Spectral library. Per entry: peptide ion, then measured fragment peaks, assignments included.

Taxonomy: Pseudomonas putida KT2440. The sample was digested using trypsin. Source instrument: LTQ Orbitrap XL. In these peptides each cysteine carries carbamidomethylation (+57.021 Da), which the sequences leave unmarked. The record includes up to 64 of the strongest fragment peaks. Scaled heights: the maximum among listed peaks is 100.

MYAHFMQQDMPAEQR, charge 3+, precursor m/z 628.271
{136.0754, 14} immonium Y
{147.1116, 4}
{175.1179, 4} y1
{201.1215, 3}
{210.0252, 6}
{218.1476, 1}
{244.0912, 2} internal-QD
{252.1077, 5} b4++
{253.0897, 1}
{267.1151, 12} a2
{300.6574, 26} y5++
{303.1769, 15} y2
{367.1339, 16}
{432.2210, 1} y3
{503.2625, 11} y4
{576.7295, 2} b9++
{600.3083, 100} y5
{650.2740, 11} b5
{720.3818, 4}
{731.3505, 14} y6
{781.3088, 9} b6
{846.3691, 11} y7
{909.3691, 7} b7
{1152.4602, 15} b9
Est. probability: 0.99